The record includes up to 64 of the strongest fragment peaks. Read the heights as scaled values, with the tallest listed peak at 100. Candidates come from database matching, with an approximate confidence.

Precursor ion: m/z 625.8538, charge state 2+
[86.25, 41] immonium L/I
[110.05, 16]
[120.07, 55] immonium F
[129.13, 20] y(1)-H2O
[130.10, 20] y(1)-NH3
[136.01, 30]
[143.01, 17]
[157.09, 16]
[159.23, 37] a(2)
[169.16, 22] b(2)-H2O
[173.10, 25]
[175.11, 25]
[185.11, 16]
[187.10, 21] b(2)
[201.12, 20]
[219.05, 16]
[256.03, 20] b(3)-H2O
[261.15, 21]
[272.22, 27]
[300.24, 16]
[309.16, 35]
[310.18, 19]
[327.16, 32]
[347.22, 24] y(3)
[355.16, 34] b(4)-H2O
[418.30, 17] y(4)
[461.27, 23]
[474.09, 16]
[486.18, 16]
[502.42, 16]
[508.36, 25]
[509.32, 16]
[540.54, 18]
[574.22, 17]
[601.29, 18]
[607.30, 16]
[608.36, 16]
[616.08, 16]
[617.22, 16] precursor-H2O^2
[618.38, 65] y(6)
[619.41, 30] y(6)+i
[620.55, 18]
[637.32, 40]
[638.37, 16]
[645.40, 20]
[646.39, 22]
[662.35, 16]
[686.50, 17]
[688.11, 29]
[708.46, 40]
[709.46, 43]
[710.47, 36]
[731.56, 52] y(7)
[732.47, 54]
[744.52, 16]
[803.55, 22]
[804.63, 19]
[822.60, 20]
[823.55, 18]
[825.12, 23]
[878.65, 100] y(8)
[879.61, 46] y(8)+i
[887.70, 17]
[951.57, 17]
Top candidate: EGSVFLSLASLK
Assignment confidence: secure, 99%
Cleavages seen: 6 of 11
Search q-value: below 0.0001
Protein match: Transmembrane protein (TGME49_287270, A0A125YH90)
Location: 419-430
Residues the ladder does not order: E1-G2, S3-V4, S7-L8, S10-K12

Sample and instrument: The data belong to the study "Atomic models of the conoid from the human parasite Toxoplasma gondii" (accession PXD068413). Sample source (organism): Toxoplasma gondii. The digestion used trypsin. Note that the instrument was Orbitrap Eclipse. Fragment tolerance: 0.5 m/z.